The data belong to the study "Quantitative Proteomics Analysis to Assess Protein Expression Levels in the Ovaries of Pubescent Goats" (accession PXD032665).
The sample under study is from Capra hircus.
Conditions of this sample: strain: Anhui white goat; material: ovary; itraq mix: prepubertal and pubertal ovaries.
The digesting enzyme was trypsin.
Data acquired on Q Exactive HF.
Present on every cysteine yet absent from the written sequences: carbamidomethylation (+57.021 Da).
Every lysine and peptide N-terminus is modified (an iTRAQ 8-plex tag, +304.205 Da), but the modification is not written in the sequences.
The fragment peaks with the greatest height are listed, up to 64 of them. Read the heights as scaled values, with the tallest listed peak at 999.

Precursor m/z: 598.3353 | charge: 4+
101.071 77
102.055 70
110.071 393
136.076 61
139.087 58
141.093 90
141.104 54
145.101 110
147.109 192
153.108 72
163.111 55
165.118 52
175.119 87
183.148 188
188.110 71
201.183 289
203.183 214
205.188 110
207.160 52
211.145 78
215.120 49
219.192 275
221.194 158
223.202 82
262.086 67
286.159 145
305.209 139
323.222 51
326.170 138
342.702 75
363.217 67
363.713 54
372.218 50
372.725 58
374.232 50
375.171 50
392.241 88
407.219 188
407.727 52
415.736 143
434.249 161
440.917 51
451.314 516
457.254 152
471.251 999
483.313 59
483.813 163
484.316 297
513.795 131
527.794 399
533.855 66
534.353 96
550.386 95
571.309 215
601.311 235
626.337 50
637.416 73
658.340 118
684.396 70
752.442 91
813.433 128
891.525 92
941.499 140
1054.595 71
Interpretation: EHLEQLM(ox)NLPLDSVK
Chance of being right: 99%
Mods: oxidation on M7; Molecular formula: C91[13C]14H176N26[15N]2O32S; Neutral mass: 2389.312 Da; Stretches of unproven order: L9-L11
Annotation:
101.071 77 imm. Q
102.055 70 imm. E
110.071 393 imm. H
136.076 61 unassigned
139.087 58 unassigned
141.093 90 unassigned
141.104 54 unassigned
145.101 110 unassigned
147.109 192 unassigned
153.108 72 unassigned
163.111 55 unassigned
165.118 52 unassigned
175.119 87 unassigned
183.148 188 LP-CO internal
188.110 71 unassigned
201.183 289 unassigned
203.183 214 unassigned
205.188 110 unassigned
207.160 52 unassigned
211.145 78 LP internal
215.120 49 unassigned
219.192 275 unassigned
221.194 158 unassigned
223.202 82 unassigned
262.086 67 M(ox)N internal
286.159 145 b2(2+)
305.209 139 whole tag
323.222 51 unassigned
326.170 138 PLD internal
342.702 75 b3(2+)
363.217 67 unassigned
363.713 54 unassigned
372.218 50 unassigned
372.725 58 unassigned
374.232 50 unassigned
375.171 50 LM(ox)N internal
392.241 88 unassigned
407.219 188 b4(2+)
407.727 52 unassigned
415.736 143 unassigned
434.249 161 b1
440.917 51 unassigned
451.314 516 y1
457.254 152 unassigned
471.251 999 b5(2+)
483.313 59 unassigned
483.813 163 unassigned
484.316 297 unassigned
513.795 131 unassigned
527.794 399 b6(2+)
533.855 66 unassigned
534.353 96 unassigned
550.386 95 y2
571.309 215 b2
601.311 235 b7(2+)
626.337 50 unassigned
637.416 73 y3
658.340 118 b8(2+)
684.396 70 b3
752.442 91 y4
813.433 128 b4
891.525 92 unassigned
941.499 140 b5
1054.595 71 b6